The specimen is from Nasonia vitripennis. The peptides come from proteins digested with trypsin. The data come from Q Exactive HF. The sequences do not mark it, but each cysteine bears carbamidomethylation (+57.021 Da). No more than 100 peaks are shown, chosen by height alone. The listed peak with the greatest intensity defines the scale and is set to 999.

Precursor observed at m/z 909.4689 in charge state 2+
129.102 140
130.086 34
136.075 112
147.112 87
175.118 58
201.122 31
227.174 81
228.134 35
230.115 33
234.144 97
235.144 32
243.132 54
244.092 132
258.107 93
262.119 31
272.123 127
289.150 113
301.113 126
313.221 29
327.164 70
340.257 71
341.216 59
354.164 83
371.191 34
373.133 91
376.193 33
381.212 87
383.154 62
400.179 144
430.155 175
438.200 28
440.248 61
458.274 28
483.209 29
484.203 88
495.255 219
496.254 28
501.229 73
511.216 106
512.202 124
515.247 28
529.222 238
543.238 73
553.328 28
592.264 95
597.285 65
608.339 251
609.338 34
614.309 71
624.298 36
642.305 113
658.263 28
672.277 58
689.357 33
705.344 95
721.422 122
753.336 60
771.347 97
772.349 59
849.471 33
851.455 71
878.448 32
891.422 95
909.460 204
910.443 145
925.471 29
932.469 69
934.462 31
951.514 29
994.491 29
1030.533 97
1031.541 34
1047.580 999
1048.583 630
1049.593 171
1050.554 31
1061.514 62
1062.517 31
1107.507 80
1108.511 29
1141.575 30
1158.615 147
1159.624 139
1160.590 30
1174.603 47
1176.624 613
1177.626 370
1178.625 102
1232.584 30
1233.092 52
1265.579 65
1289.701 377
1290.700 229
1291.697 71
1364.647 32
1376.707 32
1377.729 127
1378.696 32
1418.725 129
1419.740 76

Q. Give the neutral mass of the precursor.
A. The expression (m/z − 1.00728) × 2 evaluates to 1816.923 Da.

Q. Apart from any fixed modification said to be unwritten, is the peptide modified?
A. None to report.

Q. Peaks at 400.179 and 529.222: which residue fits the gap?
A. The gap comes to 129.043. The residue that fits is glutamate (E), residue mass 129.043.

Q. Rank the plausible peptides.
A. VGDQEIEPTQILNFSK
ID confidence: 99%

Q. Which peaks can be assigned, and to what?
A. 147.112 y1 +K, 234.144 y2 +S, 381.212 y3 +F, 495.255 y4 +N, 608.339 y5 +L, 721.422 y6 +I, 849.471 y7 +Q, 1047.580 y9 +PT, 1176.624 y10 +E, 1289.701 y11 +I, 1418.725 y12 +E, 272.123 b3 +VGD, 400.179 b4 +Q, 529.222 b5 +E, 642.305 b6 +I, 771.347 b7 +E, 130.086 y1-NH3, 1158.615 y10-H2O, 383.154 b4-NH3, 511.216 b5-H2O, 512.202 b5-NH3, 624.298 b6-H2O, 753.336 b7-H2O, 129.102 a2, 501.229 a5, 614.309 a6, 909.460 p++, 227.174 int(IL), 228.134 int(LN), 230.115 int(TQ), 243.132 int(EI), 244.092 int(DQ), 258.107 int(QE), 262.119 int(NF), 301.113 int(GDQ), 327.164 int(PTQ), 341.216 int(ILN), 371.191 int(QEI), 373.133 int(DQE), 430.155 int(GDQE), 440.248 int(PTQI), 553.328 int(PTQIL), 496.254 y4 M+1, 609.338 y5 M+1, 772.349 b7 M+1, 1048.583 y9 M+1, 1049.593 y9 M+2, 1159.624 y10-H2O M+1, 1177.626 y10 M+1, 1178.625 y10 M+2, 1290.700 y11 M+1, 1291.697 y11 M+2, 1419.740 y12 M+1
Likely co-fragmented peptide: VAMTHPAAVTACNLDLENLITDSNR, 3+, precursor 909.45. Ions: 175.118 y1, 376.193 y3, 592.264 y5, 705.344 y6, 878.448 b9, 932.469 y8, 1061.514 y9, 1174.603 y10